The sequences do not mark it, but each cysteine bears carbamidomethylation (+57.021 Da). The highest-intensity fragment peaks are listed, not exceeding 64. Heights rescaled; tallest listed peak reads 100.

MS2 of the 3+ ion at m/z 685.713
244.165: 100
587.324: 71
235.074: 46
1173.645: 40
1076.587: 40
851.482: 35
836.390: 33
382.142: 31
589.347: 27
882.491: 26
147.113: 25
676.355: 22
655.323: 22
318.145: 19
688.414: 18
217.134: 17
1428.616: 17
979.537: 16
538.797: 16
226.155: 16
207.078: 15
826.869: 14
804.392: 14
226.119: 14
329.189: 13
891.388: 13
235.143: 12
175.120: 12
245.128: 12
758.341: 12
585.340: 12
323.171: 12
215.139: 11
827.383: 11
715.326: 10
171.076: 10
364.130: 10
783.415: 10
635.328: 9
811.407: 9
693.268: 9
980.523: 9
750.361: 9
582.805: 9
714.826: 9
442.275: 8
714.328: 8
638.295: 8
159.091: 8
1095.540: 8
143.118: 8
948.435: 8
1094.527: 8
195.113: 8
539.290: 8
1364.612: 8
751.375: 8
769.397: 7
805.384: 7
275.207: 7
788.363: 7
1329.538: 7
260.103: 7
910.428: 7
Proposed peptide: VKPGNCLLPPQYVFIGPR, very strong, 99%
Elemental formula: C96H151N25O23S
Matched intensity: 35%
Backbone bonds with an ion: 10 of 17
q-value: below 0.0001
Organism: Nasonia vitripennis
Precursor neutral mass: 2054.117 Da
Peak assignments:
| m/z | ion |
|---|---|
| 175.120 | y1+ |
| 329.189 | y3+ |
| 442.275 | y4+ |
| 589.347 | y5+ |
| 688.414 | y6+ |
| 851.482 | y7+ |
| 1173.645 | y10+ |
| 587.324 | y10++ |
| 769.397 | b7+ |
| 882.491 | b8+ |
| 979.537 | b9+ |
| 1076.587 | b10+ |
| 538.797 | b10++ |
| 638.295 | b6-H2O+ |
| 323.171 | internal PPQ |
| 655.323 | internal PGNCLL |

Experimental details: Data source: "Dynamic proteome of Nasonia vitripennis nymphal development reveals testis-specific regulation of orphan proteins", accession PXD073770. Sampled organism(s): Nasonia vitripennis. Proteolysis: trypsin. The instrument used was Q Exactive HF.